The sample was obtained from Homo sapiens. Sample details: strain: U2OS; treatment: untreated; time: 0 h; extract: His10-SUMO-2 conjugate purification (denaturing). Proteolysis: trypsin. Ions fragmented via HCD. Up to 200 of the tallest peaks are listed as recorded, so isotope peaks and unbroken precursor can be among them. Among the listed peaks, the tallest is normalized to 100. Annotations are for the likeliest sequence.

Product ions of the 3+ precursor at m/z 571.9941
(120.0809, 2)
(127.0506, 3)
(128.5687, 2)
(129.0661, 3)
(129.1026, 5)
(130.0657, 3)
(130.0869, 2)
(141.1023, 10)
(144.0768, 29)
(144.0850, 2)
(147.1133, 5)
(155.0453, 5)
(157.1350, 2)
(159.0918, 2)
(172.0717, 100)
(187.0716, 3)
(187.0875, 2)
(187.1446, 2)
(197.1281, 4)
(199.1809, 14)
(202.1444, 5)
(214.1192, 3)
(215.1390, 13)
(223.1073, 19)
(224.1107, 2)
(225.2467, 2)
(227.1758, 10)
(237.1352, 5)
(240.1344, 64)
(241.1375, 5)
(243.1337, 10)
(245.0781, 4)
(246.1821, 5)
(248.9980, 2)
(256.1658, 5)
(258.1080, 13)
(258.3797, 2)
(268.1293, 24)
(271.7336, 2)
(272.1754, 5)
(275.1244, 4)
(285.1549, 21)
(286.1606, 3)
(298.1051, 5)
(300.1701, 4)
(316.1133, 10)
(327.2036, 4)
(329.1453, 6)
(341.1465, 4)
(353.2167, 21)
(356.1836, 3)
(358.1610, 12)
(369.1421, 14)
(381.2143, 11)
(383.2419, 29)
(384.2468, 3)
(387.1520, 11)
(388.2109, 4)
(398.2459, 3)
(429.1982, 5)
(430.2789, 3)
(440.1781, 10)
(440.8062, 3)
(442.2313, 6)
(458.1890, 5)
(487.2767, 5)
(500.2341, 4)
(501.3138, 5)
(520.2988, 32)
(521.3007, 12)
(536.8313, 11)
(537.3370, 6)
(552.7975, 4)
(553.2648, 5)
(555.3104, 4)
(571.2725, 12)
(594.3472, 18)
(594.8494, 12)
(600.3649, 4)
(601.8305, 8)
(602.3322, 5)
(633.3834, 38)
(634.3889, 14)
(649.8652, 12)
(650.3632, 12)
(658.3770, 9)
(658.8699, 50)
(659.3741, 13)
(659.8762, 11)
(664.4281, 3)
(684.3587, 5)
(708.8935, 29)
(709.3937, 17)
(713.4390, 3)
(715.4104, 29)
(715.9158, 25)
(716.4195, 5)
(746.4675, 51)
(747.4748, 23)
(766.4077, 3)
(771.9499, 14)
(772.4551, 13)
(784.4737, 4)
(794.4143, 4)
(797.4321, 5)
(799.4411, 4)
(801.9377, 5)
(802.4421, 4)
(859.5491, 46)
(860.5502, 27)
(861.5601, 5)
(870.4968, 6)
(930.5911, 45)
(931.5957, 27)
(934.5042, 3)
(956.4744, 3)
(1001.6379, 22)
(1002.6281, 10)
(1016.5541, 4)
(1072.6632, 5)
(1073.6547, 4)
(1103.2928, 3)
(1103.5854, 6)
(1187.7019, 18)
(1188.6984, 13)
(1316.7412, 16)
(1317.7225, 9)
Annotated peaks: y1 147.1133 | y2 246.1821 | y3 383.2419 | y4 520.2988 | y5 633.3834 | y6 746.4675 | y7 859.5491 | y7^2 430.2789 | y8 930.5911 | y9 1001.6379 | y9^2 501.3138 | y10 1072.6632 | y10^2 536.8313 | y11 1187.7019 | y11^2 594.3472 | y12 1316.7412 | y12^2 658.8699 | y13^2 715.4104 | y14^2 771.9499 | b1 172.0717 | b2 285.1549 | b3 398.2459 | y1-H2O 129.1026 | y1-NH3 130.0869 | y12-H2O^2 649.8652 | b2-NH3 268.1293 | b3-NH3 381.2143 | a1 144.0768 | int(DA) 187.0716 | int(IL-CO) 199.1809 | int(AAA) 214.1192 | int(LE-CO) 215.1390 | int(IL) 227.1758 | int(HV) 237.1352 | int(LE) 243.1337 | int(ED) 245.0781 | int(AAL) 256.1658 | int(DAA) 258.1080 | int(HH) 275.1244 | int(EDA-H2O) 298.1051 | int(EDA) 316.1133 | int(AAAL) 327.2036 | int(DAAA) 329.1453 | int(LED) 358.1610 | int(EDAA) 387.1520 | int(IHH) 388.2109 | int(LEDA) 429.1982 | int(IHHV) 487.2767 | b2 iso1 286.1606 | y3 iso1 384.2468 | y4 iso1 521.3007 | y10^2 iso1 537.3370 | y11^2 iso1 594.8494 | y5 iso1 634.3889 | y12-H2O^2 iso1 650.3632 | y12^2 iso1 659.3741 | y12^2 iso2 659.8762 | y13^2 iso1 715.9158 | y13^2 iso2 716.4195 | y6 iso1 747.4748 | y14^2 iso1 772.4551 | y7 iso1 860.5502 | y7 iso2 861.5601 | y8 iso1 931.5957 | y11 iso1 1188.6984
Rank 1: [Carbamyl]-QILEDAAALIIHHVK
Match confidence: near certain
Modified residues: carbamylation on the N-terminus
Calculated mass: 1712.9574 Da
Precursor error: +1.8 ppm
Share of listed intensity explained: 71%